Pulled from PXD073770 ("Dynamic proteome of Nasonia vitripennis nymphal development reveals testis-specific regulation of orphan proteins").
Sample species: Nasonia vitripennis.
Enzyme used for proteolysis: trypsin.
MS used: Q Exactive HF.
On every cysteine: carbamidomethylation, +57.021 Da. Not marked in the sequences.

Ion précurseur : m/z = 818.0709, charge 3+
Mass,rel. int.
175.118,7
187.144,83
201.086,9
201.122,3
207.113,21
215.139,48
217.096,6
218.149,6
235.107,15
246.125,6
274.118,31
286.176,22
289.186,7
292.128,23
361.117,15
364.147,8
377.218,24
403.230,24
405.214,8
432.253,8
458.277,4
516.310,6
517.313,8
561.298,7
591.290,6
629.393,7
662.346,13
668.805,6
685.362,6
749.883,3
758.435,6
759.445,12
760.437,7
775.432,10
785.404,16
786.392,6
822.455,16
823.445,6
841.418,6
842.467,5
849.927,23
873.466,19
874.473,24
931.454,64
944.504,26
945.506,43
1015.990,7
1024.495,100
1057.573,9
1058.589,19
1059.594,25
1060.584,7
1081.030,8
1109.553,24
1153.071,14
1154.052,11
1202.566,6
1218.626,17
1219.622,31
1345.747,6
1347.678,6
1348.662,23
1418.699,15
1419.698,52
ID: FSGIWYEAERYFQLTEVASR
Conf.: 0.99
Modifications: none
Chemical formula: C114H162N28O33
Monoisotopic mass: 2451.1859 Da
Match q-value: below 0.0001
Precursor neutral mass: 2451.191 Da
Interpreted peaks: y1 (175.118), y4 (432.253), y5 (561.298), y6 (662.346), y7 (775.432), y11++ (685.362), y12++ (749.883), y13++ (785.404), y14++ (849.927), y15++ (931.454), y16++ (1024.495), y17++ (1081.030), y18++ (1109.553), y19++ (1153.071), b2 (235.107), b3 (292.128), b4 (405.214), b5 (591.290), y14-NH3++ (841.418), y16-NH3++ (1015.990), b2-H2O (217.096), b3-H2O (274.118), a2 (207.113), a4 (377.218), int YEA (364.147)